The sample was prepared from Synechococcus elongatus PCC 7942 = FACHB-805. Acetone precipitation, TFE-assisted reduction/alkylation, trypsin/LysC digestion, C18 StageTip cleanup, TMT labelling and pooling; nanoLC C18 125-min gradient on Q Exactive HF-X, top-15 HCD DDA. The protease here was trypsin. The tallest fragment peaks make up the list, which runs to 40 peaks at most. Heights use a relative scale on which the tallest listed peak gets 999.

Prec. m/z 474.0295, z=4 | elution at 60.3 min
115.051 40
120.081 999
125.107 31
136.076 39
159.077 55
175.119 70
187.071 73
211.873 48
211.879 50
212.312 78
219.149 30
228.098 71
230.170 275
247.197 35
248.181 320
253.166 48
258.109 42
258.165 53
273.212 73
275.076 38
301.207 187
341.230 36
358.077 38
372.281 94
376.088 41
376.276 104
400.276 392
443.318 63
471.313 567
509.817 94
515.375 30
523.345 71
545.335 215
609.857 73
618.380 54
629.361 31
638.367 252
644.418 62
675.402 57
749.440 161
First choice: [TMT6plex]-AVAFGEALRPEFK[TMT6plex]
Reliability: very strong
Modifications: a TMT 6/10/11-plex tag on the N-terminus and a TMT 6/10/11-plex tag on K13
Calculated monoisotopic mass: 1892.0926 Da
Mass error: -1.9 ppm
Bond coverage: 10 of 12
From protein: Serine hydroxymethyltransferase (glyA, Q31RK5)
Species: Synechococcus elongatus
Precursor neutral mass: 1892.089 Da
Assignments: 120.081 imm F, 159.077 GE-CO internal, 187.071 GE internal, 230.170 tag ion, 258.109 GEA internal, 273.212 a1+, 301.207 b1+, 341.230 ALR internal, 372.281 a2+, 376.276 y1+, 400.276 b2+, 443.318 a3+, 471.313 b3+, 509.817 y6++, 523.345 y2+, 545.335 y7++, 609.857 y8++, 618.380 b4+, 629.361 y9-H2O++, 638.367 y9++, 675.402 b5+, 749.440 y4+